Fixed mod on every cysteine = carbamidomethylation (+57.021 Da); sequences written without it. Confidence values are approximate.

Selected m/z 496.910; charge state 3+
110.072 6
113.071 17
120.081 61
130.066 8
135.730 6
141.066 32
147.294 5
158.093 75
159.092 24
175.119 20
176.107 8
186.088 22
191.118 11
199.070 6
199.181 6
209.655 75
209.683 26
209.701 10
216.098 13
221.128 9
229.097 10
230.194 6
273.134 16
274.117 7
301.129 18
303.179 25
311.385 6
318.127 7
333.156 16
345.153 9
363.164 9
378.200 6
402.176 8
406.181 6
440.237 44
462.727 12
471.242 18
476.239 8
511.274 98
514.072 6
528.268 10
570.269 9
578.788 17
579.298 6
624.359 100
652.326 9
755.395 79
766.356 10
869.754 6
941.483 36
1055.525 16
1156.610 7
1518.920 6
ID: NAFTNWMIAHQR (99%)
Cleavages seen: 10 of 11
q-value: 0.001
Order not shown by the fragments: N1-A2
Marked peaks: [(175.119, "y1"), (303.179, "y2"), (440.237, "y3"), (511.274, "y4"), (624.359, "y5"), (755.395, "y6"), (378.200, "y6++"), (941.483, "y7"), (471.242, "y7++"), (1055.525, "y8"), (528.268, "y8++"), (578.788, "y9++"), (652.326, "y10++"), (186.088, "b2"), (333.156, "b3"), (462.727, "y7-NH3++"), (570.269, "y9-NH3++"), (158.093, "a2"), (216.098, "internal TN"), (273.134, "internal NW-CO"), (301.129, "internal NW"), (318.127, "internal WM"), (345.153, "internal FTN-H2O"), (363.164, "internal FTN"), (402.176, "internal TNW"), (110.072, "imm. H"), (120.081, "imm. F"), (159.092, "imm. W")]

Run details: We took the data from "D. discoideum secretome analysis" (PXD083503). The analysed material came from Dictyostelium discoideum. Protease used: trypsin. These spectra were measured on Q Exactive.